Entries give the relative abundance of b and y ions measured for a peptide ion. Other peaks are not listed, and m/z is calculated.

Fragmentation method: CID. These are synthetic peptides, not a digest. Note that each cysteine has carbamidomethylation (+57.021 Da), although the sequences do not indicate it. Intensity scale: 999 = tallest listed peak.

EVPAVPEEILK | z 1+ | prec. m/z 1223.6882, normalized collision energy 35
```
397.208 : 10 b4
496.277 : 30 b5
502.324 : 80 y4
728.419 : 999 y6
827.487 : 90 y7
851.415 : 30 b8
898.524 : 20 y8
964.499 : 130 b9
995.577 : 699 y9
1077.583 : 80 b10
1094.646 : 90 y10
```

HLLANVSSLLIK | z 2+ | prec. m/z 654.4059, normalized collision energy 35
```
251.150 : 340 b2
260.197 : 30 y2
324.695 : 10 b6++
364.234 : 60 b3
373.281 : 30 y3
435.271 : 50 b4
468.269 : 20 b9++
486.365 : 20 y4
524.811 : 30 b10++
549.314 : 40 b5
573.397 : 30 y5
581.353 : 20 b11++
585.876 : 20 y11++
660.429 : 80 y6
735.415 : 20 b7
759.497 : 60 y7
822.447 : 30 b8
873.540 : 140 y8
935.531 : 80 b9
944.578 : 420 y9
1048.615 : 130 b10
1057.662 : 999 y10
1161.699 : 70 b11
1170.746 : 130 y11
```

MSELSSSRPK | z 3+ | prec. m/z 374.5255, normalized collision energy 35
```
219.080 : 30 b2
331.185 : 20 y6++
387.727 : 40 y7++
452.248 : 220 y8++
487.299 : 50 y4
495.764 : 999 y9++
661.363 : 10 y6
```

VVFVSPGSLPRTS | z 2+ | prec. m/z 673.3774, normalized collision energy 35
```
199.144 : 20 b2
346.213 : 240 b3
407.725 : 10 y8++
445.281 : 210 b4
451.241 : 110 y9++
460.251 : 100 y4
500.775 : 40 y10++
532.313 : 70 b5
573.336 : 20 y5
574.309 : 190 y11++
620.856 : 50 b12++
623.843 : 10 y12++
660.367 : 20 y6
686.387 : 10 b7
717.389 : 10 y7
773.419 : 10 b8
814.442 : 280 y8
886.503 : 50 b9
901.474 : 999 y9
1000.542 : 80 y10
1147.611 : 80 y11
```

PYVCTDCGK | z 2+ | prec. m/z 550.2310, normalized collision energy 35
```
204.134 : 10 y2
261.123 : 370 b2
360.192 : 140 b3
364.165 : 230 y3
420.173 : 20 y7++
479.192 : 50 y4
501.705 : 30 y8++
520.222 : 60 b4
580.240 : 130 y5
621.270 : 10 b5
736.297 : 180 b6
740.270 : 559 y6
839.339 : 999 y7
953.349 : 10 b8
1002.402 : 160 y8
```

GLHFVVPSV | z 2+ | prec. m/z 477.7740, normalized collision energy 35
```
205.118 : 40 y2
302.171 : 729 y3
375.719 : 90 b7++
401.239 : 50 y4
419.235 : 170 b8++
455.240 : 30 b4
554.309 : 70 b5
653.377 : 999 b6
750.430 : 20 b7
837.462 : 70 b8
```

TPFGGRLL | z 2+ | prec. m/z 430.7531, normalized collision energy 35
```
199.108 : 160 b2
245.186 : 30 y2
308.664 : 20 b6++
331.703 : 689 y6++
346.176 : 140 b3
365.206 : 70 b7++
380.229 : 999 y7++
401.287 : 10 y3
403.198 : 70 b4
458.309 : 120 y4
515.330 : 490 y5
616.320 : 10 b6
662.398 : 579 y6
759.451 : 30 y7
```